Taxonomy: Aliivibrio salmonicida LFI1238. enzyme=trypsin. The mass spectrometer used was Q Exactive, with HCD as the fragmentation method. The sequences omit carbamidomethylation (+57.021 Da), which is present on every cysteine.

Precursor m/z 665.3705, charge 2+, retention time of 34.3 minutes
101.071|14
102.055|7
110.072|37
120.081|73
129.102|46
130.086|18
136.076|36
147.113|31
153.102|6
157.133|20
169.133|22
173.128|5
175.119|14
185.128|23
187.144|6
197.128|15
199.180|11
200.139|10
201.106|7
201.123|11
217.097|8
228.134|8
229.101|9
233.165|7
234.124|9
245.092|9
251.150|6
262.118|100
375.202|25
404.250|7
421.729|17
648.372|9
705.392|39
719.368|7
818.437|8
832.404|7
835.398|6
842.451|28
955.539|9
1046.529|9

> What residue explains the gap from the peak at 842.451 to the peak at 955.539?
The spacing of 113.088 matches leucine or isoleucine (L/I), whose residue mass is 113.084.

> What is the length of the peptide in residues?
Residues: 12.

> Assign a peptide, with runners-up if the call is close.
FNIIHGPFSGLK (confidence 99%)

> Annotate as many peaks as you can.
147.11 [y1], 404.25 [y4], 648.37 [y6], 705.39 [y7], 842.45 [y8], 421.73 [y8²⁺], 955.54 [y9], 262.12 [b2], 375.20 [b3], 129.10 [y1-H2O], 130.09 [y1-NH3], 245.09 [b2-NH3], 234.12 [a2], 200.14 [NI-CO internal], 228.13 [NI internal], 251.15 [IH internal], 110.07 [imm(H)], 120.08 [imm(F)]

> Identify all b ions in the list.
b2 and b3.

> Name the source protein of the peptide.
Ribosomal RNA small subunit methyltransferase H (rsmH, B6ELI3), residues 72 to 83.